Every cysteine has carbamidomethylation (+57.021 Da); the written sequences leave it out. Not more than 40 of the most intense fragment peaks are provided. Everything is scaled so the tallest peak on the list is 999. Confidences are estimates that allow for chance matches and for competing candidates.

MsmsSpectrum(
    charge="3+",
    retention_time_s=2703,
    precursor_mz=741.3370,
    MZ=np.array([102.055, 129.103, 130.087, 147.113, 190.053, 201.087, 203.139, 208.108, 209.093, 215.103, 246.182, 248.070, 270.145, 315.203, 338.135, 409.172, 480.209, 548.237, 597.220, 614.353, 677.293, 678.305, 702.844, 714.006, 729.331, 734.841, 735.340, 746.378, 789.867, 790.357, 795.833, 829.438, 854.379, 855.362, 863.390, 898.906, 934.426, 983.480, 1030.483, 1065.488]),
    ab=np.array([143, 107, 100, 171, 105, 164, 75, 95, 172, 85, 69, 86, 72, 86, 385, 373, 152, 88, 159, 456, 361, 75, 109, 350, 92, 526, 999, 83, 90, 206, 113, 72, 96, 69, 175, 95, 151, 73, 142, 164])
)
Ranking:
1. QPEAAEQPEM[Oxidation]EHSQPPSSVK [0.90]
PTMs: oxidation on M10 | Chemical formula: C92H144N26O36S | Calculated mass: 2220.9957 Da | Matched intensity: 71% | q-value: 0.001 | From protein: Epsin 3 (EPN3, F1NZR2) | Protein positions: 433-452 | Order not shown by the fragments: Q1-E3, E6-Q7, P8-H12, S13-Q14, P15-S18
Fragment matches:
mz,ion
102.055,imm E
129.103,y1-H2O
130.087,y1-NH3
147.113,y1
201.087,int(EA)
208.108,b2-H2O
209.093,b2-NH3
246.182,y2
315.203,y3-H2O
338.135,b3-NH3
409.172,b4-NH3
480.209,b5-NH3
614.353,y6
702.844,y13-CH4SO++
734.841,y13++
735.340,precursor-H2O+++
789.867,y14-H2O++
790.357,y14-NH3++
795.833,b14-H2O++
829.438,y8
854.379,y15-H2O++
863.390,y15++
898.906,y16++
934.426,y17++

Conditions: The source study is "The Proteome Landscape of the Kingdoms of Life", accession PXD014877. Conditions of this sample: organism: Gallus gallus; fraction: high-pH fraction 7. The peptides result from digestion with trypsin. Fragmentation was carried out by HCD, with Q Exactive as the instrument.